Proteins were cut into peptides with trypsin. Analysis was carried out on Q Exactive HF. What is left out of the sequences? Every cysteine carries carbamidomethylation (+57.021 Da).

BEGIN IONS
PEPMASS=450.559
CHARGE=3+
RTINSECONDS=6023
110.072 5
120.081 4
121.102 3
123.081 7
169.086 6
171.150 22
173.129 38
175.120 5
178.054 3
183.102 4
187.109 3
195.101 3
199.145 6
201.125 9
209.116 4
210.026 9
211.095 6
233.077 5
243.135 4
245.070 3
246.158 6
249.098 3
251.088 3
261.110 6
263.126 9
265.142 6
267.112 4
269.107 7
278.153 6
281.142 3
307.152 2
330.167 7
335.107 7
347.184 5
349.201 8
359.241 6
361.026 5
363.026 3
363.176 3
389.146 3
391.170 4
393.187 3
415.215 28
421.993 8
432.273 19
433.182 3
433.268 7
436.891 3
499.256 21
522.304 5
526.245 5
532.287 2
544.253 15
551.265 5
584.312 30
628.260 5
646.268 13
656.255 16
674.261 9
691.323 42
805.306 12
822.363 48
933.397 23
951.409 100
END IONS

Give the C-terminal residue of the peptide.
The residue is lysine (K).

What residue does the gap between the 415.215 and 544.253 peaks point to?
Taking the difference yields 129.038, in agreement with glutamate (E), residue mass 129.043.

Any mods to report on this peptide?
No modifications to list.

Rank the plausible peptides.
1. VVSIEMFEHMK 99%

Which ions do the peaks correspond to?
278.15 (y_2), 415.22 (y_3), 544.25 (y_4), 691.32 (y_5), 822.36 (y_6), 951.41 (y_7), 199.15 (b_2), 526.25 (y_4-H2O), 933.40 (y_7-H2O), 171.15 (a_2), 173.13 (int. SI-CO), 187.11 (int. VS), 201.13 (int. SI), 243.14 (int. IE), 269.11 (int. HM), 330.17 (int. SIE), 110.07 (immonium H), 120.08 (immonium F)

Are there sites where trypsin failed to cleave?
No missed cleavages.